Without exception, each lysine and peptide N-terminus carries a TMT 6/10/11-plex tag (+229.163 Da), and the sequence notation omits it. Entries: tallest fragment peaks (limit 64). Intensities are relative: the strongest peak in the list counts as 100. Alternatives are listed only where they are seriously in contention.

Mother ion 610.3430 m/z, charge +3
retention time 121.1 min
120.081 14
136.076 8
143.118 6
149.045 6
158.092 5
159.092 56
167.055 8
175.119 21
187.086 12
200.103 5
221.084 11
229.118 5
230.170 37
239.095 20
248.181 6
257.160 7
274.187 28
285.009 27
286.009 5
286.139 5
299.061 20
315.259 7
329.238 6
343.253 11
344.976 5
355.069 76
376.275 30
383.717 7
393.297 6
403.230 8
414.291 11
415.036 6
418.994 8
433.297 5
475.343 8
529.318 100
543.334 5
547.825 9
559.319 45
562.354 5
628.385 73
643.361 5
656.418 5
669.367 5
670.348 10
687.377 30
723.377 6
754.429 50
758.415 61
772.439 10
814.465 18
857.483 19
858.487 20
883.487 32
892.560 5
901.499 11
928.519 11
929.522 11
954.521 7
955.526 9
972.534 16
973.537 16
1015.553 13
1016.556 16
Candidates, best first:
  LADVWSAVAQGVEVR [99%]
PTMs: only the fixed ones | Mass error: +1.4 ppm | Share of listed intensity explained: 64% | Bond coverage: 13 of 14 | From protein: HEAT repeat-containing protein 1 homolog (Heatr1, Q9VM75) | Organism: Drosophila melanogaster | Residues whose order the peaks leave open: G11-V12
Assignments: 175.119 is y1, 274.187 is y2, 403.230 is y3, 559.319 is y5, 687.377 is y6, 758.415 is y7, 857.483 is y8, 928.519 is y9, 1015.553 is y10, 343.253 is b1, 414.291 is b2, 529.318 is b3, 628.385 is b4, 814.465 is b5, 901.499 is b6, 972.534 is b7, 158.092 is y1-17, 257.160 is y2-17, 669.367 is y6-18, 670.348 is y6-17, 883.487 is b6-18, 954.521 is b7-18, 315.259 is a1, 200.103 is AQ internal, 229.118 is VE internal, 286.139 is ADV internal, 159.092 is W immonium, 230.170 is whole tag, 858.487 is y8 isotope, 929.522 is y9 isotope, 973.537 is b7 isotope, 1016.556 is y10 isotope

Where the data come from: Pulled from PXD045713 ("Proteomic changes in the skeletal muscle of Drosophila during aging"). Origin (species): Drosophila melanogaster. Sample conditions: run type: fraction series; strain: w1118; material: thorax (skeletal muscle), male; mixed conditions: age 1 week and 8 weeks; fraction: 8. For digestion, trypsin was used. Peptides were fragmented with HCD and the spectra were recorded on Orbitrap Fusion.